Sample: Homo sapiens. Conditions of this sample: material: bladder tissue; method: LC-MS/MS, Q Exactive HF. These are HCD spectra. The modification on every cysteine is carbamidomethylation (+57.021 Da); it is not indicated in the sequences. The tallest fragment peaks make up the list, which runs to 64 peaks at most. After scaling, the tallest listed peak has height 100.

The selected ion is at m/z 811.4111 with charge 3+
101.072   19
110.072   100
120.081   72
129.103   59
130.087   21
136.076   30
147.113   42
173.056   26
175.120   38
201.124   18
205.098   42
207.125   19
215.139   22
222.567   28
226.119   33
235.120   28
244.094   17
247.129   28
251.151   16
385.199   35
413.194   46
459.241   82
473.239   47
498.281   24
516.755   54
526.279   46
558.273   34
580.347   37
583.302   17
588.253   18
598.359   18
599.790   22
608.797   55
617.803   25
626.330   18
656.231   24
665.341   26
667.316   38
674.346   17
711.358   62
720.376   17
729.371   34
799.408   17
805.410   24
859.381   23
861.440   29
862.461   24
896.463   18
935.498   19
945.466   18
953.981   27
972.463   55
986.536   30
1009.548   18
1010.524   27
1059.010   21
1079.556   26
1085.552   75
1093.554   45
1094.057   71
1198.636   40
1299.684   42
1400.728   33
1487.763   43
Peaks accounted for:
  101.072 imm. Q
  110.072 imm. H
  120.081 imm. F
  205.098 b2
  207.125 int(PH-CO)
  215.139 int(TI)
  226.119 int(QP)
  235.120 int(PH)
  247.129 y2
  251.151 int(HL)
  385.199 a4
  413.194 b4
  473.239 b9^2+
  498.281 a5
  516.755 b10^2+
  526.279 b5
  558.273 b11-H2O^2+
  583.302 b6
  588.253 y5
  608.797 b12-H2O^2+
  617.803 b12^2+
  665.341 b13-H2O^2+
  674.346 b13^2+
  711.358 b7
  805.410 precursor-H2O^3+
  859.381 y7
  861.440 y15^2+
  945.466 b9
  953.981 y17^2+
  972.463 y8
  1010.524 y18^2+
  1085.552 y9
  1093.554 b20^2+
  1094.057 b20^2+ isotope
  1198.636 y10
  1299.684 y11
  1400.728 y12
  1487.763 y13
ID: FGAHLGQPHSTTIIIRDPDELD (prob. 99%)
Modifications: none
Formula: C107H166N30O35
Calculated mass: 2431.2132 Da
Share of listed intensity explained: 66%
Source protein: Integrin beta-4 (ITGB4, P16144)
Location: 1088-1109
Species: Homo sapiens
Measured neutral mass: 2431.211 Da